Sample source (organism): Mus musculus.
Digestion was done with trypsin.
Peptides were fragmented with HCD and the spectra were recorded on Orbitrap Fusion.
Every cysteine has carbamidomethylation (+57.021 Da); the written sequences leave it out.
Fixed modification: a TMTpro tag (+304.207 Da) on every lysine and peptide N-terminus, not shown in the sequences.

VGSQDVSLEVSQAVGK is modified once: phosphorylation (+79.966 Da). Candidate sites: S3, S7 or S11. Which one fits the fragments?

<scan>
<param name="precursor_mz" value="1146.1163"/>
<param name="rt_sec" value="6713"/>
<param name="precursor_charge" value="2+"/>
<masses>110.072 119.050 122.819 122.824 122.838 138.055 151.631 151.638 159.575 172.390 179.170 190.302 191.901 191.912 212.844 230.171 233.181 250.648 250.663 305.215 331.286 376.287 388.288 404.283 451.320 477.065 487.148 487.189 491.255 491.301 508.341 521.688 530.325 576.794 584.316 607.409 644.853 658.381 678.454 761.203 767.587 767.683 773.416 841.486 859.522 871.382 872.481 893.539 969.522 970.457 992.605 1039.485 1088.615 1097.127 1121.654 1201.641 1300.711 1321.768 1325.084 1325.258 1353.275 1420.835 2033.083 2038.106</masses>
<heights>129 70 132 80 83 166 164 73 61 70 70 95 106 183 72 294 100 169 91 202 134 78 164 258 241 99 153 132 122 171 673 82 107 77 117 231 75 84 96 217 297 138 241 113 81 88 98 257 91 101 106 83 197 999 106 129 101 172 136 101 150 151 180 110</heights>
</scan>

With the modification at S3, the peptide reads VGS[+79.9663]QDVSLEVSQAVGK. On the basis of b6 at 970.457, y10 at 1321.768 and y11 at 1420.835, the site that fits is S3, not S7. On the basis of y6 at 893.539, y10 at 1321.768 and y11 at 1420.835, the site that fits is S3, not S11.

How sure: 99%
Explained peaks: 451.320: y1 +K, 508.341: y2 +G, 607.409: y3 +V, 678.454: y4 +A, 893.539: y6 +SQ, 992.605: y7 +V, 1121.654: y8 +E, 1321.768: y10 +SL, 1420.835: y11 +V, 404.283: b1 +V, 871.382: b5, 970.457: b6 +V, 530.325: b3-H3PO4, 658.381: b4-H3PO4, 773.416: b5-H3PO4, 872.481: b6-H3PO4, 1039.485: b7-H2O, 1201.641: b9-H3PO4, 1300.711: b10-H3PO4, 376.287: a1, 1097.127: parent-H3PO4^2+, 305.215: whole tag